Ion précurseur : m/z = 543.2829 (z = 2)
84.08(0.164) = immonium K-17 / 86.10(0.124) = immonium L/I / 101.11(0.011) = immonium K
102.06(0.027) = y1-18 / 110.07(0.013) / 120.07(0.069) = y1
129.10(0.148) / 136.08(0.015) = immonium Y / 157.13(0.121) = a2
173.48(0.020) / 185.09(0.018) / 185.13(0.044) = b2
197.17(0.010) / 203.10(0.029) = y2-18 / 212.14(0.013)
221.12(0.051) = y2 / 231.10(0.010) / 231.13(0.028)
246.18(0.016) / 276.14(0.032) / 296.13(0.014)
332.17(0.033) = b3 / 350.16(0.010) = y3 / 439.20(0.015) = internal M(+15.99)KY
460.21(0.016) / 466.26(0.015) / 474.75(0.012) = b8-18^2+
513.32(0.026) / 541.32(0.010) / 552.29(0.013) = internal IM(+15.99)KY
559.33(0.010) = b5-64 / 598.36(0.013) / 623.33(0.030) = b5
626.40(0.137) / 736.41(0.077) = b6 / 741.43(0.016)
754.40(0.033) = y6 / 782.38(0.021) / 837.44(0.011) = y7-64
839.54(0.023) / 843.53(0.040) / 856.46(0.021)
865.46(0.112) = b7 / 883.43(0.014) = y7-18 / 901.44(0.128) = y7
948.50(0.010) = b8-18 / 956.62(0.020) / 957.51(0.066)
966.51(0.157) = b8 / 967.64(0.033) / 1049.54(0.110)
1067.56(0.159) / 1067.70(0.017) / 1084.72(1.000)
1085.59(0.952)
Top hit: AIM(+15.99)KYIETT (confidence 0.99)
Modified residues: oxidation on M3
Formula: C48H80N10O16S
Monoisotopic mass: 1084.5474 Da
Cleavages seen: 6 of 8
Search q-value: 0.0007
From protein: Zinc finger protein 638 (ZNF638, Q14966)
Position in protein: 727-735
Precursor neutral mass: 1084.551 Da
Residues whose order the peaks leave open: A1-I2, K4-Y5

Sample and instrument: Sample species: Homo sapiens. Sample conditions: run type: fraction series; strain: SK-N-MC expressing HLA-A*02:01; material: cells; health: Ewing sarcoma; treatment: untreated; extract: HLA class I peptides (bb7.2 immunoprecipitation); fraction: 8. Undigested sample; no protease applied. The peptides were measured on Orbitrap Fusion.